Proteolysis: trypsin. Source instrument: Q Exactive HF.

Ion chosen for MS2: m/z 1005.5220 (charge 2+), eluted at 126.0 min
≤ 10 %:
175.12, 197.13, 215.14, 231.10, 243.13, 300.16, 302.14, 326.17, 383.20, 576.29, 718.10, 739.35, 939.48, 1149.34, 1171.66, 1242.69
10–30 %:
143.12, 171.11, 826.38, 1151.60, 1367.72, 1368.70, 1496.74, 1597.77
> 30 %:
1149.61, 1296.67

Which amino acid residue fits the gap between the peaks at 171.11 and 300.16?
The observed gap, 129.05, agrees with the residue mass of glutamate (E), 129.04.

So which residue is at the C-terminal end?
Arginine (R).

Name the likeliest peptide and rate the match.
GIELTEAFPIISYAQAMR, probability 0.99

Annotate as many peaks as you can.
143.12 (a(2)), 171.11 (b(2)), 175.12 (y(1)), 197.13 (int. LT-H2O), 215.14 (int. LT), 231.10 (int. TE), 243.13 (int. IE), 300.16 (b(3)), 302.14 (int. TEA), 576.29 (y(5)), 739.35 (y(6)), 826.38 (y(7)), 939.48 (y(8)), 1149.61 (y(10)), 1296.67 (y(11)), 1367.72 (y(12)), 1496.74 (y(13)), 1597.77 (y(14))

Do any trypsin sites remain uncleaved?
No, none.